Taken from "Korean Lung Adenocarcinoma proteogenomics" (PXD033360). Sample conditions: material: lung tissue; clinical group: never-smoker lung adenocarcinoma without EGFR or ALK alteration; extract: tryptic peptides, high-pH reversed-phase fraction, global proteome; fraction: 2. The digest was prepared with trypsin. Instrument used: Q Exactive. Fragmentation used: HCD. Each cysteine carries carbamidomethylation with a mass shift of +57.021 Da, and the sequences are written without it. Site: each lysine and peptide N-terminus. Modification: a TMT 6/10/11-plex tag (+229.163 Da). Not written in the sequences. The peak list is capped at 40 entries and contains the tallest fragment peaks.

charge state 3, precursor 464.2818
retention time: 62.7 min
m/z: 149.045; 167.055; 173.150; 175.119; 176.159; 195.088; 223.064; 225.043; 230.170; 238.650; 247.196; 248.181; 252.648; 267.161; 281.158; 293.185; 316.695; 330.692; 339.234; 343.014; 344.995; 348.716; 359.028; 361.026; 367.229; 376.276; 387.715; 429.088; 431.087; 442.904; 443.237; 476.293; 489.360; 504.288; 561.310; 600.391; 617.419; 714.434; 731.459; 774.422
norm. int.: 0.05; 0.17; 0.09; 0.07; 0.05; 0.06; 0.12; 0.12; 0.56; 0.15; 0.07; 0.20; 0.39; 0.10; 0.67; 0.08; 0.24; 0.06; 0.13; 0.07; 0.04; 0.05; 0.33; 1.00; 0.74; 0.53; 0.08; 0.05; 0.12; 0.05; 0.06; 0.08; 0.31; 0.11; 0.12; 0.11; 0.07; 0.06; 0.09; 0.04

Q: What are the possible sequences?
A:
#1 HHGVNQLK: 0.99

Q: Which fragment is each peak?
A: b1 = 367.229 | b3++ = 281.158 | cleaved tag = 230.170 | y1 = 376.276 | b2++ = 252.648 | y2 = 489.360 | a1 = 339.234 | b3 = 561.310 | y3-NH3 = 600.391 | b2 = 504.288 | y4 = 731.459 | b5++ = 387.715 | a2 = 476.293 | y3 = 617.419 | b4++ = 330.692 | internal HG = 195.088 | y4-NH3 = 714.434 | b5 = 774.422

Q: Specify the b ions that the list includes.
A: b1, b2, b3, b4 and b5.

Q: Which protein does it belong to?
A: Large ribosomal subunit protein eL15 (RPL15, P61313), residues 86 to 93.